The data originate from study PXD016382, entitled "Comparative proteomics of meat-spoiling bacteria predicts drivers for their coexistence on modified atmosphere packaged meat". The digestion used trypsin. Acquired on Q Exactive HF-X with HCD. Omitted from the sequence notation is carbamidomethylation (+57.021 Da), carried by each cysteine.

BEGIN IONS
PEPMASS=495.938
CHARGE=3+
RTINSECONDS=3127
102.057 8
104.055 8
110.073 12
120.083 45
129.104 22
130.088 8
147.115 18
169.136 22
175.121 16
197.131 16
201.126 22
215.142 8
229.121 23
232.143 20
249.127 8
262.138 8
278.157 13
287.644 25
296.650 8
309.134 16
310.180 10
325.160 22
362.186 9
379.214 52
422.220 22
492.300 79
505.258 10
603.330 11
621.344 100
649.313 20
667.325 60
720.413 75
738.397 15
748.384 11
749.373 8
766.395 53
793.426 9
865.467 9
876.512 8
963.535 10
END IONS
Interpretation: HGNLTSGVVELFGR
Confidence: 99%
Other contenders: none in contention
Bonds covered: 11 of 13
From protein: Asp23/Gls24 family envelope stress response protein (RAK27_06650, A0AAW9K7S1)
Position in protein: 44-57
Species: Carnobacterium maltaromaticum
Neutral mass: 1484.792 Da
Cleavage: one end was not made by the enzyme
Residues the ladder does not order: H1-N3
Matched peaks: y5 at 621.344, y4 at 492.300, y6 at 720.413, b7 at 667.325, b8 at 766.395, y3 at 379.214, imm. F at 120.083, internal VE at 229.121, b7-H2O^2+ at 325.160, internal VE-CO at 201.126, b4 at 422.220, b7-H2O at 649.313, y2 at 232.143, y1 at 175.121, b3 at 309.134, internal LT-H2O at 197.131, a8 at 738.397, imm. H at 110.073, b8-H2O at 748.384, y5-H2O at 603.330, b5-H2O at 505.258, y9 at 963.535, y3-NH3 at 362.186, b9 at 865.467, b5^2+ at 262.138, b6-H2O^2+ at 296.650, b8-NH3 at 749.373, imm. E at 102.057, y8 at 876.512, internal LT at 215.142